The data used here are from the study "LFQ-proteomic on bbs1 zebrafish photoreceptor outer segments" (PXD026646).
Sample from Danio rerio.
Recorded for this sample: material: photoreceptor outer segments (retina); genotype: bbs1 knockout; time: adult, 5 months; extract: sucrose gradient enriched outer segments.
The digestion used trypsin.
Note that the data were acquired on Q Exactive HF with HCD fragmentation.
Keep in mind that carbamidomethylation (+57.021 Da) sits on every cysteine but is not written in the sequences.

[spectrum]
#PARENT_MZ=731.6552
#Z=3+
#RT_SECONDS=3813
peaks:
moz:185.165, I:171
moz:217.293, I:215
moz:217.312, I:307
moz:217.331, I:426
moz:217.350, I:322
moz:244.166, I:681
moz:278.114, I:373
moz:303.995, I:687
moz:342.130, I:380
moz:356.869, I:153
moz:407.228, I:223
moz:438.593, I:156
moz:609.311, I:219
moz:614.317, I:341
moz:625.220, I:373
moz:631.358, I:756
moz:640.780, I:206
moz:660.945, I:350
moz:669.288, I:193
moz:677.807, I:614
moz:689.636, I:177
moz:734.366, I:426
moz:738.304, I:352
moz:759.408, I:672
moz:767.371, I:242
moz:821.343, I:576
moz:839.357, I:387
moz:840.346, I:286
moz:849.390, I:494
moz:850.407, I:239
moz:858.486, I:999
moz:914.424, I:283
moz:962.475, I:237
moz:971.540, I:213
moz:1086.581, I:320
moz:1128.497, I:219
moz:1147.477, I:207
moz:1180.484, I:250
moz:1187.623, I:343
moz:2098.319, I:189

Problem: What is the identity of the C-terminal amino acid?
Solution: Lysine [K].

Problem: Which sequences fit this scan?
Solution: DAHGDEITPEDVM[+15.9949]SAAMYPK (very high, 99%)

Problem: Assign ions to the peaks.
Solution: 244.17 (y2), 677.81 (y12^2+), 821.34 (b8-H2O), 849.39 (y15^2+), 839.36 (b8), 342.13 (int. PED), 625.22 (b6), 738.30 (b7), 914.42 (y8), 1180.48 (b11), 767.37 (y7), 850.41 (y8-CH4SO), 407.23 (y3), 609.31 (y5), 1128.50 (y10), 669.29 (y12-NH3^2+)

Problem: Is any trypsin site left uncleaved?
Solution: No missed cleavages.

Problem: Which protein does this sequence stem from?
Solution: Pyruvate carboxylase (pcxa, A0A0R4IFJ4), residues 998 to 1017.

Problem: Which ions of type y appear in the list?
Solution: y2, y3, y5, y7, y8, y10, y12 and y15.